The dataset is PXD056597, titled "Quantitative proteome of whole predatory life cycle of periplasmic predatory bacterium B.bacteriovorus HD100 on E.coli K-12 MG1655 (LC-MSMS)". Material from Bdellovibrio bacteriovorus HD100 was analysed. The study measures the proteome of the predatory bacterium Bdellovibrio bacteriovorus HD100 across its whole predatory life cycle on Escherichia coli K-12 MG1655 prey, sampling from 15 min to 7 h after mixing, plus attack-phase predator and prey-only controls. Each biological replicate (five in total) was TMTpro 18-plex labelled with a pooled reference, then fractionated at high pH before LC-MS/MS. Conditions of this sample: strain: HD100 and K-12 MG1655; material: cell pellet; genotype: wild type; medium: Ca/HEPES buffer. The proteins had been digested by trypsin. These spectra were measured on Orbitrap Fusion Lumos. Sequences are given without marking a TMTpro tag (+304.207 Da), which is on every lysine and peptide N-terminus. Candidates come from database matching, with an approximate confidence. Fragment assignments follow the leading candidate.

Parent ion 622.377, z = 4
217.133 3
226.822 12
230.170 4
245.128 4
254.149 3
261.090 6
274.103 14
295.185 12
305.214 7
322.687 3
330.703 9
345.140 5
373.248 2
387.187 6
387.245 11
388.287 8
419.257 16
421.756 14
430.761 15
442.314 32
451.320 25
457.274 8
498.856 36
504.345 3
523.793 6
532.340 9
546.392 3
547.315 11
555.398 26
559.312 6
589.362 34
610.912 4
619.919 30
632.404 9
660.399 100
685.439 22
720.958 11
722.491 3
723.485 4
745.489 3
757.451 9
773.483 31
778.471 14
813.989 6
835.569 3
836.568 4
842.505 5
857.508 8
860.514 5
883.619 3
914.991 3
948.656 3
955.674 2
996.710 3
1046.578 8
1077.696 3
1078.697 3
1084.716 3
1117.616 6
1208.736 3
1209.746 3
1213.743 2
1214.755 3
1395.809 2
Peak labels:
451.320  y1
883.619  y2
442.314  y2²⁺
996.710  y3
498.856  y3²⁺
555.398  y4²⁺
619.919  y5²⁺
685.439  y6²⁺
720.958  y7²⁺
778.471  y8²⁺
813.989  y9²⁺
857.508  y10²⁺
419.257  b1
532.340  b2
589.362  b3
660.399  b4
773.483  b5
860.514  b6
1046.578  b8
1117.616  b9
610.912  y5-H2O²⁺
842.505  b6-H2O
504.345  a2
632.404  a4
745.489  a5
261.090  int. ME
274.103  int. SAD
345.140  int. SADA
387.187  int. ISAD
546.392  int. LK
305.214  intact tag
Top hit: NIGAISADAMEILKK (firm, 99%)
Mods: only the fixed ones
Molecular formula: C92[13C]21H195N21[15N]6O31S
Theoretical neutral mass: 2485.4760 Da
Share of listed intensity explained: 73%
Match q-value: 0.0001
From protein: Regulator protein pilR (pilR, Q6MMW0)